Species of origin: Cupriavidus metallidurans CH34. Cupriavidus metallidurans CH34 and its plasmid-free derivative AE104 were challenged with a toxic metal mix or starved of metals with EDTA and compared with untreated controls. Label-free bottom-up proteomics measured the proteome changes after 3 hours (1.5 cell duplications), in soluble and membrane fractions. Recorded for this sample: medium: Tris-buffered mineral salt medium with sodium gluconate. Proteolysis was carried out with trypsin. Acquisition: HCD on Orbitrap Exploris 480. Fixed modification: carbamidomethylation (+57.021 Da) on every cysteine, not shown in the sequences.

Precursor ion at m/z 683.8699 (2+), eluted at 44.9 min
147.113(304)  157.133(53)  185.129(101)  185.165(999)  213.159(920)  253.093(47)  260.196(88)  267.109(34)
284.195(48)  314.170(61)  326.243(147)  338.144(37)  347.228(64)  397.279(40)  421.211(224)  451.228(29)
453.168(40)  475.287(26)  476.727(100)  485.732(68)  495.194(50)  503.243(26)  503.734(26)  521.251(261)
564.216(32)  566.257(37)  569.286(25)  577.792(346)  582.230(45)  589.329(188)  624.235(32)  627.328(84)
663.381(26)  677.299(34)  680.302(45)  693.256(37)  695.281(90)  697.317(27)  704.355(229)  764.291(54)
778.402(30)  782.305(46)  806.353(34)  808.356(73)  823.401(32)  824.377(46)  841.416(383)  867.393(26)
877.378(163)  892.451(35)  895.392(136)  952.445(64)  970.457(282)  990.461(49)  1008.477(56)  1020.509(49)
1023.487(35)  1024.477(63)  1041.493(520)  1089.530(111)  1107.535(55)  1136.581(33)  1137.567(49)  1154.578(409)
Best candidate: LVIAEHDNQSIK - very strong
Modifications: none | Mass error: +0.0 ppm | Bonds covered: 11 of 11 | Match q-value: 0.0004 | Protein match: Electron transfer flavoprotein subunit alpha (etfA, Q1LQF2) | Position in protein: 4-15 | Protein's organism: Cupriavidus metallidurans | Measured neutral mass: 1365.725 Da | Stretches of unproven order: none
Ion assignments:
- y1, 147.113
- internal IA-CO, 157.133
- internal IA, 185.129
- a2, 185.165
- b2, 213.159
- internal HD, 253.093
- y2, 260.196
- internal EH, 267.109
- internal VIA, 284.195
- internal IAE, 314.170
- b3, 326.243
- internal AEH, 338.144
- y3, 347.228
- b4, 397.279
- y7^2+, 421.211
- internal IAEH, 451.228
- y4, 475.287
- y8-H2O^2+, 476.727
- y8^2+, 485.732
- internal HDNQ, 495.194
- y9^2+, 521.251
- y10^2+, 577.792
- y5, 589.329
- y11^2+, 627.328
- b6, 663.381
- y6, 704.355
- b7, 778.402
- y7-H2O, 823.401
- y7, 841.416
- b8, 892.451
- y8-H2O, 952.445
- y8, 970.457
- b9, 1020.509
- y9-H2O, 1023.487
- y9, 1041.493
- b10-H2O, 1089.530
- b10, 1107.535
- y10, 1154.578